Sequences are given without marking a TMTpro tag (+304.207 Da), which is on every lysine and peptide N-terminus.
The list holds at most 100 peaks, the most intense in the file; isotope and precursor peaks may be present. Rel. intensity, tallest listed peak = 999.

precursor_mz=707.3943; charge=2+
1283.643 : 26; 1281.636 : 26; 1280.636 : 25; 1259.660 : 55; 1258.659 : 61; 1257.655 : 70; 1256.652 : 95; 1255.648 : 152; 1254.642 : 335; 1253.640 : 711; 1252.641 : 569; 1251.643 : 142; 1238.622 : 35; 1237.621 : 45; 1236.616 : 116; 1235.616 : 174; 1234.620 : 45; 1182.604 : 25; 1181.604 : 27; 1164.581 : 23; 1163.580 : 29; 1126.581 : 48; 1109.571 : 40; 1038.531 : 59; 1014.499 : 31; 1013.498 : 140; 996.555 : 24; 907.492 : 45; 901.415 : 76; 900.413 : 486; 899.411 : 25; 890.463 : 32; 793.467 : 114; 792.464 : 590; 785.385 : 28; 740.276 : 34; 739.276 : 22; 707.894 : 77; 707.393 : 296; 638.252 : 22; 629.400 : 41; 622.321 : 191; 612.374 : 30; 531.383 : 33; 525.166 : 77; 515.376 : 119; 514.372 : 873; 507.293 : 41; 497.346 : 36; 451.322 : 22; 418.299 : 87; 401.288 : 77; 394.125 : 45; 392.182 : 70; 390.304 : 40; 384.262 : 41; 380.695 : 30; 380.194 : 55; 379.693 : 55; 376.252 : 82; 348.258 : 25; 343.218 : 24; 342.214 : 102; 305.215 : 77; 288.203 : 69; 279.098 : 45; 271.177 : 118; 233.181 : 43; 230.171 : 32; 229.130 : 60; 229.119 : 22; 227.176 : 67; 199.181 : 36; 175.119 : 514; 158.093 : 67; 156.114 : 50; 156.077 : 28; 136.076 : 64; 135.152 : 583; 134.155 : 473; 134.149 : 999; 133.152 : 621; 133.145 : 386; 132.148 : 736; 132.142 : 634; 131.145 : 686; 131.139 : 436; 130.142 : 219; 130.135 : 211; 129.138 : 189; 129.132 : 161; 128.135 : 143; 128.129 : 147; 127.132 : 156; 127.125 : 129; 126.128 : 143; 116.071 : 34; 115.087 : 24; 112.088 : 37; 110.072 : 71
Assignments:
175.119 → y1 +R
288.203 → y2 +L
401.288 → y3 +L
514.372 → y4 +L
629.400 → y5 +D
792.464 → y6 +Y
907.492 → y7 +D
1038.531 → y8 +M
376.252 → b1 +A
507.293 → b2 +M
622.321 → b3 +D
785.385 → b4 +Y
900.413 → b5 +D
1013.498 → b6 +L
1126.581 → b7 +L
158.093 → y1-NH3
271.177 → y2-NH3
384.262 → y3-NH3
497.346 → y4-NH3
612.374 → y5-NH3
890.463 → y7-NH3
348.258 → a1
707.393 → precursor^2
199.181 → int(LL-CO)
227.176 → int(LL)
229.119 → int(DL)
279.098 → int(DY)
392.182 → int(YDL)
394.125 → int(DYD)
525.166 → int(MDYD)
112.088 → Imm-R-NH3
136.076 → Imm-Y
305.215 → cleaved tag
126.128 → reporter ion
127.125 → reporter ion
127.132 → reporter ion
128.129 → reporter ion
128.135 → reporter ion
129.132 → reporter ion
129.138 → reporter ion
130.135 → reporter ion
130.142 → reporter ion
131.139 → reporter ion
131.145 → reporter ion
132.142 → reporter ion
132.148 → reporter ion
133.145 → reporter ion
133.152 → reporter ion
134.149 → reporter ion
134.155 → reporter ion
135.152 → reporter ion
515.376 → y4+i
707.894 → precursor^2+i
793.467 → y6+i
901.415 → b5+i
1014.499 → b6+i
Leading candidate: AMDYDLLLR
Certainty: secure, 99%
Runners-up: nothing close
Monoisotopic mass: 1412.7658 Da
Matched intensity: 76%
Bonds covered: 8 of 8
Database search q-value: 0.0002
Taxon: Mus musculus
Observed mass: 1412.774 Da

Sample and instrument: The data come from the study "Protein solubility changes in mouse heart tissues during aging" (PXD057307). Derived from Mus musculus. The sample: material: heart tissue; fraction: 40. Protease for the digest: trypsin. Spectra from Q Exactive HF, fragmentation method HCD.